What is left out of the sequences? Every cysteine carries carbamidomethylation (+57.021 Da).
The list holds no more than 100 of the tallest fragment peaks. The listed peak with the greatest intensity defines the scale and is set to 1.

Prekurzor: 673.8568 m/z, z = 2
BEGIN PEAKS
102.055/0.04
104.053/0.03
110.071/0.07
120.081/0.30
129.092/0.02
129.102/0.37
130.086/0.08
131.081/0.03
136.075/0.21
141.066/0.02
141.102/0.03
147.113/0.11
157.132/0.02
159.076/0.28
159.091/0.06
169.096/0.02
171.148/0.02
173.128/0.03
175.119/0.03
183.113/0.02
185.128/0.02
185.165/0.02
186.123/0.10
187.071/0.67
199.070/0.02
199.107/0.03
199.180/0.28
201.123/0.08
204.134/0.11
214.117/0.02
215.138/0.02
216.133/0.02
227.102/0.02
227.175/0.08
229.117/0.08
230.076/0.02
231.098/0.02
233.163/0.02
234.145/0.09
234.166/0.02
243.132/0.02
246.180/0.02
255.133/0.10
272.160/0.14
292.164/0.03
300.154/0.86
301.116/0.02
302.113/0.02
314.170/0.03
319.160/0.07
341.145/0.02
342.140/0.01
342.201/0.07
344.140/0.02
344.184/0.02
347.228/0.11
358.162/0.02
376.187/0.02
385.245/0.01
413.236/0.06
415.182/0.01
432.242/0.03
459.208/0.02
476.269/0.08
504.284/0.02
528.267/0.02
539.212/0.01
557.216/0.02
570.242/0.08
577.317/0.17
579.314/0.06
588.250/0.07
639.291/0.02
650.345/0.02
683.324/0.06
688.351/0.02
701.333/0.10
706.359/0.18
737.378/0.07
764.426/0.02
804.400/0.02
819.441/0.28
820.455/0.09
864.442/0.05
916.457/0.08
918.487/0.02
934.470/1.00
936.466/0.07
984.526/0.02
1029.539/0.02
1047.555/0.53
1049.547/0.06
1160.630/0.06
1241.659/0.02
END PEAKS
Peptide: DALIDLETELSK
Confidence: high, 99%
PTMs: none | Formula: C58H99N13O23 | Monoisotopic mass: 1345.6977 Da | Error: +1.0 ppm | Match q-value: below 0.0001 | Source protein: UTP--glucose-1-phosphate uridylyltransferase (100122586, A0A7M7GF71) | Protein's organism: Nasonia vitripennis | Measured neutral mass: 1345.699 Da | Order not fixed by the main ion series: D1-A2
Fragment matches: y8 (934.47); b3 (300.15); b2 (187.07); y9 (1047.56); y1-H2O (129.10); a2 (159.08); internal LI-CO (199.18); y7 (819.44); y6 (706.36); y5 (577.32); a3 (272.16); y3 (347.23); y1 (147.11); y2 (234.15); internal LS (201.12); y1-NH3 (130.09); internal LI (227.18); internal ID (229.12); y4 (476.27); y8-H2O (916.46); internal LID (342.20); b4 (413.24); y10 (1160.63); E immonium (102.06); internal LS-CO (173.13); y6-H2O (688.35); internal DLET (459.21); b5 (528.27); internal LS-H2O (183.11); y9-H2O (1029.54); internal DLE (358.16); internal LE (243.13); internal AL-CO (157.13); y2-H2O (216.13); internal LE-CO (215.14); internal ET (231.10); internal AL (185.13); a4 (385.25)

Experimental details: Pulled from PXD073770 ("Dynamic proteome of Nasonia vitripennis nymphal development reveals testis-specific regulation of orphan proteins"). The sample was prepared from Nasonia vitripennis. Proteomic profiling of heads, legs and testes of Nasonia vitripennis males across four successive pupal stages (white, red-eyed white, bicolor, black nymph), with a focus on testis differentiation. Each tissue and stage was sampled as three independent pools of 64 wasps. Protease for the digest: trypsin. The peptides were measured on Q Exactive HF.